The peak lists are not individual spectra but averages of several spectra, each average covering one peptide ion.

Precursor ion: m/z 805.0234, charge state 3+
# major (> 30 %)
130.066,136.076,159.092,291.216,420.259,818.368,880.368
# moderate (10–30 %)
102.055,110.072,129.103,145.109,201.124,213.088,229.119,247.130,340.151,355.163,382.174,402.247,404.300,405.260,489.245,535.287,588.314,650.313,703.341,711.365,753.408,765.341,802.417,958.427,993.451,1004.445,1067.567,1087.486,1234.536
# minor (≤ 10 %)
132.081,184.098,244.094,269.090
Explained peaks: y1 +K[+144.1021] 291.216, y2 +E 420.259, y3 +D 535.287, y4 +D 650.313, y5 +D 765.341, y6 +D 880.368, y7 +L 993.451, b3 +[+144.1021]-TNE 489.245, b4 +V 588.314, b5 +D 703.341, b6 +D 818.368, b7 +W 1004.445, b9 +TE 1234.536, y2-H2O 402.247, b8-H2O 1087.486, int EV-CO 201.124, int EV 229.119, int NE 244.094, imm. E 102.055, imm. W 159.092, tag ion 145.109
Hits:
1. [+144.1021]-TNEVDDWTEWLDDDDEK[+144.1021]: 0.99
Modified residues: an iTRAQ 4-plex tag on the N-terminus and an iTRAQ 4-plex tag on K17
Calculated mass: 2412.0485 Da
Share of listed intensity explained: 65%

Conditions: Sample: Plasmodium falciparum. MS2 fragmentation method: HCD.